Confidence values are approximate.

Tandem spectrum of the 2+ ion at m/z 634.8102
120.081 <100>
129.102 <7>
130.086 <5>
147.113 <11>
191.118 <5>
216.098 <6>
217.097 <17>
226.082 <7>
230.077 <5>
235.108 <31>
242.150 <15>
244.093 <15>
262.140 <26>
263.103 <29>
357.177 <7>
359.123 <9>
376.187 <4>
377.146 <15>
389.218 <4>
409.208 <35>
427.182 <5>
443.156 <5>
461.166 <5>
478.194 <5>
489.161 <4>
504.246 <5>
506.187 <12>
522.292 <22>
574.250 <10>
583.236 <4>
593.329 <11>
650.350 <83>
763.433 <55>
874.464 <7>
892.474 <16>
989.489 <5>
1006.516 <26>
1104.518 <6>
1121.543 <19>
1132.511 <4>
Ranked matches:
* FDNELGALFDK - 0.99
PTMs: none
Precursor error: -2.1 ppm
Matched intensity: 88%
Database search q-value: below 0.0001
Measured neutral mass: 1267.606 Da
Stretches of unproven order: none
Labelled peaks:
F immonium 120.081
y1-H2O 129.102
y1-NH3 130.086
y1 147.113
int. NE-CO 216.098
int. NE-H2O 226.082
int. DN 230.077
a2 235.108
int. LGA 242.150
int. NE 244.093
y2 262.140
b2 263.103
int. NEL 357.177
int. LFD 376.187
b3 377.146
int. GALF 389.218
y3 409.208
a4 478.194
b4-NH3 489.161
b4 506.187
y4 522.292
y5 593.329
y6 650.350
y7 763.433
y8-H2O 874.464
y8 892.474
y9 1006.516
y10 1121.543

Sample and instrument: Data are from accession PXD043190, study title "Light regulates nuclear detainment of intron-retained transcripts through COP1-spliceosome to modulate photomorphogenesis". Organism of origin: Arabidopsis thaliana. Experimental condition: genotype: DCS2 overexpression (YFP tag); treatment: immunoprecipitation bait DCS2 (YFP tag). Cleaved with trypsin. Acquired on Orbitrap Fusion with HCD.